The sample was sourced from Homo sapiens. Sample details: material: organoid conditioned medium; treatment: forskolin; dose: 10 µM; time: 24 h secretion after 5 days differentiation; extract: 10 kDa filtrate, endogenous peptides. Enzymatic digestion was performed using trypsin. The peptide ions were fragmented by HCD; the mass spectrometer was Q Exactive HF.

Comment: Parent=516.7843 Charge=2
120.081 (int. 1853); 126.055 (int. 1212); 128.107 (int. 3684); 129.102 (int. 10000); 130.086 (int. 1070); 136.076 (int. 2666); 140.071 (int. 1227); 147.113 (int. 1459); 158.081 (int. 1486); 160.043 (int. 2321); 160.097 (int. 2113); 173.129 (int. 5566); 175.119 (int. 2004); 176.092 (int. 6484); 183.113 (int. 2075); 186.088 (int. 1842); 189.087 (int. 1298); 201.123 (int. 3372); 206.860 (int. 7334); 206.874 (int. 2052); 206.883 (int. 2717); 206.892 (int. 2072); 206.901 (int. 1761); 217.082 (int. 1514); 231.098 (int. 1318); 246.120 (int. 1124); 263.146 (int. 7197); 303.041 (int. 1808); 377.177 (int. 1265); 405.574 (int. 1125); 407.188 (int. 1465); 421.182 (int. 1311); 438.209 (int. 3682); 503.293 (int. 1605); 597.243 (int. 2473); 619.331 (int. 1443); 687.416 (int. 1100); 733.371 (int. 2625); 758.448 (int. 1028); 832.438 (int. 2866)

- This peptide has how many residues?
  Its length is 9 residues.

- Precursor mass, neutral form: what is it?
  The expression (m/z − 1.00728) × 2 evaluates to 1031.554 Da.

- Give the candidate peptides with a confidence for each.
  VTVNTEELK
Confidence: secure

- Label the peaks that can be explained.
  129.102 is y1-H2O+; 130.086 is y1-NH3+; 147.113 is y1+; 173.129 is a2+; 183.113 is b2-H2O+; 201.123 is b2+; 619.331 is y5+; 733.371 is y6+; 832.438 is y7+

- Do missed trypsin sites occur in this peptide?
  No missed cleavages.